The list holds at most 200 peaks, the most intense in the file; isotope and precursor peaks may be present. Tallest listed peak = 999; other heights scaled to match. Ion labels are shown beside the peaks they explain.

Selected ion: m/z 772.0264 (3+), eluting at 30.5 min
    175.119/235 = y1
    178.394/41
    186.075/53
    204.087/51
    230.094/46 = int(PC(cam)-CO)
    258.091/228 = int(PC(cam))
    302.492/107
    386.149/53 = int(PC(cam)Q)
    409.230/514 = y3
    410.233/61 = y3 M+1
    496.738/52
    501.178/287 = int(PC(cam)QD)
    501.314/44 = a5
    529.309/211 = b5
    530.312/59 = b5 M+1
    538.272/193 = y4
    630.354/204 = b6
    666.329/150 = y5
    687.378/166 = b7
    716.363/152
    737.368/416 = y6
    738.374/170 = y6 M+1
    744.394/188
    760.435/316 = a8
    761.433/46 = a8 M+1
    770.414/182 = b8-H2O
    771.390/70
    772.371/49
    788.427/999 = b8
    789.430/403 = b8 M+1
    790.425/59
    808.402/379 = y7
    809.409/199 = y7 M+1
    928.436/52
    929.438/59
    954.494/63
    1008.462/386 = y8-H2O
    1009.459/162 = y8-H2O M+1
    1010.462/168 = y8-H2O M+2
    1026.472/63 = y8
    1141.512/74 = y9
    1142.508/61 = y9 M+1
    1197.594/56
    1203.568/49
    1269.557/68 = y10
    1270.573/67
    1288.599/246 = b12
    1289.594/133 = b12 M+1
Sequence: RATTVTGTPC(cam)QDW(diox)AAQEPHR
Reliability: 90%
Modified residues: carbamidomethylation on C10 and dioxidation on W13 | Chemical formula: C95H148N32O34S | Theoretical neutral mass: 2313.0556 Da | Error: +0.7 ppm | Matched intensity: 86% | Protein: Plasminogen (PLG, P00747) | Protein positions: 493-512

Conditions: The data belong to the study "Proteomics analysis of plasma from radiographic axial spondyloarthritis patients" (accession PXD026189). The sample was sourced from Homo sapiens. The sample: material: depleted plasma; treatment: adalimumab; clinical group: axial spondyloarthritis, responder. Cleavage enzyme: trypsin. Source instrument: Q Exactive HF.